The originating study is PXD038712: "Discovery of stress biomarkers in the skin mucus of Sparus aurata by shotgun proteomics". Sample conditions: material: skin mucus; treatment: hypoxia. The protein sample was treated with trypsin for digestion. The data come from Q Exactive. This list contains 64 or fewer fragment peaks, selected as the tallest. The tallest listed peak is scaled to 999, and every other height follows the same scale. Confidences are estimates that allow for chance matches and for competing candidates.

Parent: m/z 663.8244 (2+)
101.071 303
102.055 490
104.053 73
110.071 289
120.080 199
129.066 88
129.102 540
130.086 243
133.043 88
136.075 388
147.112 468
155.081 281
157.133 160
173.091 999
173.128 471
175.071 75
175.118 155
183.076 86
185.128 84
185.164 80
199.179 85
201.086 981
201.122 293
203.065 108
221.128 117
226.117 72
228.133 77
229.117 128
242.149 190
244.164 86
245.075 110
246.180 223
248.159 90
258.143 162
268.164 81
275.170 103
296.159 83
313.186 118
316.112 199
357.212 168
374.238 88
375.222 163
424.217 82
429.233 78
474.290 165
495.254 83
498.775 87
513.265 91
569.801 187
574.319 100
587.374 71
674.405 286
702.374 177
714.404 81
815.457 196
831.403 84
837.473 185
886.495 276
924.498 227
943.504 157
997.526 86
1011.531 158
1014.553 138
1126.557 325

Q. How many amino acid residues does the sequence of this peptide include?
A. It contains 12 residues.

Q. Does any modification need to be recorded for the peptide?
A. No, none to report.

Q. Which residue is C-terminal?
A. K (lysine).

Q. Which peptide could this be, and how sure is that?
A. AEDSSYSLVEVK (secure, 99%)

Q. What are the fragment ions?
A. {"imm(E)": 102.055, "y1-18": 129.102, "y1-17": 130.086, "imm(Y)": 136.075, "y1": 147.112, "a2": 173.091, "internal SL-28": 173.128, "internal SS": 175.071, "b2-18": 183.076, "b2": 201.086, "internal SL": 201.122, "internal DS": 203.065, "internal VE": 229.117, "internal ED": 245.075, "y2": 246.180, "b3": 316.112, "y3-18": 357.212, "y3": 375.222, "internal SLVE": 429.233, "y4": 474.290, "y5": 587.374, "y6": 674.405, "y7": 837.473, "y8": 924.498, "y9": 1011.531, "y10": 1126.557}

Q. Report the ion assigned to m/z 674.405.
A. The annotation at m/z 674.405 is y6, which stands for the last 6 residues (SLVEVK), charge 1+.